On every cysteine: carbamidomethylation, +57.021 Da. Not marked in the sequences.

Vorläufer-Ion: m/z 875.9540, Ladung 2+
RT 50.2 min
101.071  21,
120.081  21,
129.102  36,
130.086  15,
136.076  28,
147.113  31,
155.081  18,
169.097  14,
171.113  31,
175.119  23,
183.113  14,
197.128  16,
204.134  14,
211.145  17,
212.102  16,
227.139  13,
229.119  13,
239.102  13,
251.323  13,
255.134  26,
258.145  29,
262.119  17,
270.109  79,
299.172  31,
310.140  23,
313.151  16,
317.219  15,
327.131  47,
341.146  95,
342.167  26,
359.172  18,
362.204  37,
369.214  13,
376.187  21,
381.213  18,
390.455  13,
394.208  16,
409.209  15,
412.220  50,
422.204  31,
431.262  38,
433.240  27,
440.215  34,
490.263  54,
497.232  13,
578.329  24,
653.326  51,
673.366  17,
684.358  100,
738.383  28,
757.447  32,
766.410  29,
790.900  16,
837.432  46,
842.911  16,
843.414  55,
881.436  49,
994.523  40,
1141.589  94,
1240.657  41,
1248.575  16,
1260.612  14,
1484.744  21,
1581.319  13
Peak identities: 341.15 is int. PGDA; 1141.59 is y10; 270.11 is int. PGD; 490.26 is y5; 653.33 is y6; 412.22 is a5; 881.44 is y8; 327.13 is int. GPGD; 1240.66 is y11; 994.52 is y9; 431.26 is int. AVFI; 362.20 is y3; 129.10 is y1-H2O; 440.22 is b5; 422.20 is b5-H2O; 147.11 is y1; 171.11 is b2; 766.41 is y7; 258.15 is y2-NH3; 136.08 is imm Y; 433.24 is y4; 376.19 is int. FID; 101.07 is imm Q; 120.08 is imm F; 212.10 is int. GPG; 790.90 is y15++; 130.09 is y1-NH3
Ranking:
#1 LGPGDAVFIDIYGASQK	0.99
Modifications: none
Elemental formula: C80H123N19O25
Precursor mass error: -0.2 ppm
Backbone bonds with an ion: 12 of 16
Measured neutral mass: 1749.893 Da
Residues whose order the peaks leave open: L1-G2, P3-D5, S15-Q16

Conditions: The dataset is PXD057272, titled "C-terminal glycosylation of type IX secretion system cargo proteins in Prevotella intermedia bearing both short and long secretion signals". Source organism: Prevotella intermedia ATCC 25611 = DSM 20706. Sample conditions: strain: ATCC 25611; medium: brain-heart infusion and tryptic soy broth with hemin, vitamin K and cysteine; time: 24 h growth. Digestion: trypsin. For these measurements the instrument was Orbitrap Fusion Lumos.